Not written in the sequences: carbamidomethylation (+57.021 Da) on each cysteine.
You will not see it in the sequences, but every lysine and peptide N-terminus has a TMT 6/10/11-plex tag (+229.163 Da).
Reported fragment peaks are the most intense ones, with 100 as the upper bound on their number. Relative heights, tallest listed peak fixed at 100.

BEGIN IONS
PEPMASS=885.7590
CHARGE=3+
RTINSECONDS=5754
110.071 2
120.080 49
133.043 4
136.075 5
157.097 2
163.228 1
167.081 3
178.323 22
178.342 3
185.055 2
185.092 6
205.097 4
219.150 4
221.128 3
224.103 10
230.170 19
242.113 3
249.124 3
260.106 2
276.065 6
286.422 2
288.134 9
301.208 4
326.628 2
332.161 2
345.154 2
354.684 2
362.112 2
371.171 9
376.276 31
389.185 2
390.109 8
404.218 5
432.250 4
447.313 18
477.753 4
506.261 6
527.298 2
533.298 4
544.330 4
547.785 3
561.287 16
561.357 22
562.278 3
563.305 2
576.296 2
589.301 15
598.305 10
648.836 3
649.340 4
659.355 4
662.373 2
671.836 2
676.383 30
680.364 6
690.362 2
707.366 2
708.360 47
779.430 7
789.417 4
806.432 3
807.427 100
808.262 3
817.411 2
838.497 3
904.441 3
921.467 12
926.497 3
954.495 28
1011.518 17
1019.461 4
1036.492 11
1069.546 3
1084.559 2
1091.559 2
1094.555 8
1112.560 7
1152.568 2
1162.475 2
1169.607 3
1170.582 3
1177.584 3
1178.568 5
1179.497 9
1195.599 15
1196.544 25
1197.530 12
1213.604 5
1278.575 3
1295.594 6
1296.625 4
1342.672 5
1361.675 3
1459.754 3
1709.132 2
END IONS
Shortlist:
1) AMEFVFGTTFVCDNMDNAK	very strong
Modifications: only the fixed ones
Intensity explained: 70%
Bond coverage: 18 of 18
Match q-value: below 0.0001
Neutral mass: 2654.255 Da
Order taken from the database: none
What each peak is:
imm(F)	120.080
imm(C(cam))	133.043
internal FG	205.097
internal TF-CO	221.128
cleaved tag	230.170
internal TF	249.124
internal VC	260.106
internal CD	276.065
b1	301.208
y1	376.276
internal CDN	390.109
y5^2+	404.218
b2	432.250
y2	447.313
a3	533.298
y3-NH3	544.330
b3	561.287
y3	561.357
y4-NH3	659.355
y4	676.383
a4	680.364
b4	708.360
a5	779.430
b5-H2O	789.417
b5	807.427
y6-NH3	904.441
y6	921.467
a6	926.497
b6	954.495
b7	1011.518
y7-NH3	1019.461
y7	1036.492
b8-H2O	1094.555
b8	1112.560
y8-NH3	1179.497
b9-H2O	1195.599
b9	1213.604
y9-NH3	1278.575
y9	1295.594
b10-H2O	1342.672
b11	1459.754

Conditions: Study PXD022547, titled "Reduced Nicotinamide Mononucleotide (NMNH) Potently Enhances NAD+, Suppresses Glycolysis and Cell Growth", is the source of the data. The sample derives from Homo sapiens. The sample: material: cultured cells. Peptides were produced with trypsin as the protease. The fragmentation method was HCD, and the measurements were made on Orbitrap Fusion Lumos.